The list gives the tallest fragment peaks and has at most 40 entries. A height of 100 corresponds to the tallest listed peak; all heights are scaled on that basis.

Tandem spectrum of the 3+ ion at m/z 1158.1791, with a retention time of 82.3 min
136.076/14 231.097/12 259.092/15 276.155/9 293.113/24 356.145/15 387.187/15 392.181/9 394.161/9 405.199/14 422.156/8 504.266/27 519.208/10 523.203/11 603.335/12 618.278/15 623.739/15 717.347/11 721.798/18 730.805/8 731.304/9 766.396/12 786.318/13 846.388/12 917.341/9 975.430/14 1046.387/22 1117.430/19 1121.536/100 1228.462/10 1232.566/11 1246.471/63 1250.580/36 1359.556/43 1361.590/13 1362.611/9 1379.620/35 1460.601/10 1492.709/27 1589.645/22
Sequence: EEERDEEEAEITEYEVLEEPEEYVVEEK
Estimated probability: 99%
Chemical formula: C148H222N32O64 | Theoretical neutral mass: 3471.5101 Da | Explained intensity: 94% | Taxon: Mus musculus | Neutral mass: 3471.515 Da
Fragment annotation: 276.16 -> y2, 405.20 -> y3, 504.27 -> y4, 603.34 -> y5, 766.40 -> y6, 1121.54 -> y9, 1250.58 -> y10, 1379.62 -> y11, 1492.71 -> y12, 259.09 -> b2, 917.34 -> b7, 1046.39 -> b8, 1117.43 -> b9, 1246.47 -> b10, 623.74 -> b10++, 1359.56 -> b11, 1460.60 -> b12, 730.81 -> b12++, 1589.65 -> b13, 387.19 -> y3-H2O, 1232.57 -> y10-H2O, 1228.46 -> b10-H2O, 721.80 -> b12-H2O++, 786.32 -> b13-H2O++, 231.10 -> a2, 293.11 -> int. EY, 356.15 -> int. EEP, 392.18 -> int. YEV, 394.16 -> int. TEY, 422.16 -> int. EYE, 519.21 -> int. PEEY, 523.20 -> int. TEYE, 618.28 -> int. PEEYV, 717.35 -> int. PEEYVV, 136.08 -> imm Y, 731.30 -> b12++ isotope

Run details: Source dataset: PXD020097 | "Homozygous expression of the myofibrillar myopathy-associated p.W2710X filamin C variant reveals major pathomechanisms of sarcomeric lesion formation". Origin (species): Mus musculus. The digestion used trypsin. For these measurements the instrument was Q Exactive.